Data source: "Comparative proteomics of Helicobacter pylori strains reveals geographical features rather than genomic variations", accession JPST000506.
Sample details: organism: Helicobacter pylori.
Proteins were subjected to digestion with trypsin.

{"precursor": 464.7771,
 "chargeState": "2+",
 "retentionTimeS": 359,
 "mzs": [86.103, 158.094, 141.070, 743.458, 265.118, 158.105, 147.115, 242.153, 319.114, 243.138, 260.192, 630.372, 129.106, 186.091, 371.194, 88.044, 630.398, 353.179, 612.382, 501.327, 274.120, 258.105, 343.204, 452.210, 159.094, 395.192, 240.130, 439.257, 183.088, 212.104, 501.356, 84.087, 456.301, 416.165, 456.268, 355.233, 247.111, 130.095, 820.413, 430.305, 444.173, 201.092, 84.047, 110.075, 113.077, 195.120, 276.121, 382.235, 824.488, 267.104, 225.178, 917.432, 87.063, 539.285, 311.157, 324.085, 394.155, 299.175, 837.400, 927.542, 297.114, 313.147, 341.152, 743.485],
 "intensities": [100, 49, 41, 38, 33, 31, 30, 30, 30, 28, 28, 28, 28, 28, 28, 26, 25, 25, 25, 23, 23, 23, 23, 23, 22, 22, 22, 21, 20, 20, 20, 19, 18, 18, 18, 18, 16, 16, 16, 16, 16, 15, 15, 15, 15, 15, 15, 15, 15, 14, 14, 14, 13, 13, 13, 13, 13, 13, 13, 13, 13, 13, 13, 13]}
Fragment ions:
  147.115 y1
  260.192 y2
  430.305 y4
  501.327 y5
  630.372 y6
  743.458 y7
  186.091 b2
  299.175 b3
  612.382 y6-H2O
  158.094 a2
  456.268 precursor-NH3(2+)
  242.153 internal-AGL
  258.105 internal-EAG
  355.233 internal-AGLL
  371.194 internal-LEAG
  84.047 imm. E-H2O
Leading candidate: NALEAGLLK
Confidence: 99%
Calculated mass: 927.5389 Da; Explained intensity: 29%; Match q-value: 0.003; Source protein: Putative zinc metalloprotease HP_0258 (HP_0258, P56136); Taxon: Helicobacter pylori